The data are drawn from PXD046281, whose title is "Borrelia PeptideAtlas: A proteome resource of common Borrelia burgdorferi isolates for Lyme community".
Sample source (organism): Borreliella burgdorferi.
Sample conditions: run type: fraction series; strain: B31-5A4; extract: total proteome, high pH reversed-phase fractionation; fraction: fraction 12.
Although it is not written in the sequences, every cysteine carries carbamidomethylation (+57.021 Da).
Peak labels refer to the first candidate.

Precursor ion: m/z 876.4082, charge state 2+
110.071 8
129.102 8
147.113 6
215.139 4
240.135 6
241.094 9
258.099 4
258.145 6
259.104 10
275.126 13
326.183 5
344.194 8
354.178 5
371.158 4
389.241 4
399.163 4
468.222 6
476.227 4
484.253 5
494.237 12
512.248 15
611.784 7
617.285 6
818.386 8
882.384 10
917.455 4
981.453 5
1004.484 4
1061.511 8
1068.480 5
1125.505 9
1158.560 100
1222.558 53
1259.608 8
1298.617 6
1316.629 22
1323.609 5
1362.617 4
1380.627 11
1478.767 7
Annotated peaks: 882.384 [y_6], 981.453 [y_7 +V], 1068.480 [y_8 +S], 1125.505 [y_9 +G], 1222.558 [y_10 +P], 611.784 [y_10^2], 1323.609 [y_11 +T], 1380.627 [y_12 +G], 259.104 [b_4], 468.222 [y_3-NH3], 818.386 [y_6-CH4SO], 917.455 [y_7-CH4SO], 1004.484 [y_8-CH4SO], 1061.511 [y_9-CH4SO], 1158.560 [y_10-CH4SO], 1259.608 [y_11-CH4SO], 1316.629 [y_12-CH4SO], 1362.617 [y_12-H2O], 241.094 [b_4-H2O], 354.178 [b_5-H2O], 512.248 [b_7-H2O], 240.135 [int GSL-H2O], 258.145 [int GSL]
Likeliest peptide: GGGSLGTPGSVSYM[+15.9949]FYR (99%)
Modifications: oxidation on M14; Calculated monoisotopic mass: 1750.7985 Da; Explained intensity: 75%; Residues the ladder does not order: G1-S4, S12-R17